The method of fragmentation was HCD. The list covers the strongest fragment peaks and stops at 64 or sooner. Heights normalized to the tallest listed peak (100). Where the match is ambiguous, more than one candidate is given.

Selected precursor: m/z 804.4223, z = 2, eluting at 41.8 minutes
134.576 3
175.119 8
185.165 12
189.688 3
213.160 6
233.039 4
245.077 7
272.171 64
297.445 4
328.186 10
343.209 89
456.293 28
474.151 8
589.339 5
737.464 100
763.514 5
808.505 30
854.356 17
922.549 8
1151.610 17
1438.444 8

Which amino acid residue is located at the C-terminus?
Arginine, written R.

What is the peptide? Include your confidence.
VLDENDNAPALLAPR (99%)

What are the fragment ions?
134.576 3 n/a
175.119 8 y(1)
185.165 12 a(2)
189.688 3 n/a
213.160 6 b(2)
233.039 4 n/a
245.077 7 internal DE
272.171 64 y(2)
297.445 4 n/a
328.186 10 b(3)
343.209 89 y(3)
456.293 28 y(4)
474.151 8 n/a
589.339 5 n/a
737.464 100 y(7)
763.514 5 n/a
808.505 30 y(8)
854.356 17 b(8)-NH3
922.549 8 y(9)
1151.610 17 y(11)
1438.444 8 n/a

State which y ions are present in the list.
y1, y2, y3, y4, y7, y8, y9 and y11.

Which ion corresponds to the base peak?
Ion y(7) is the peak at m/z 737.464: the last 7 residues (PALLAPR), charge 1+.

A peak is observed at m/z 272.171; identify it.
m/z 272.171: y(2), the last 2 residues (PR), charge 1+.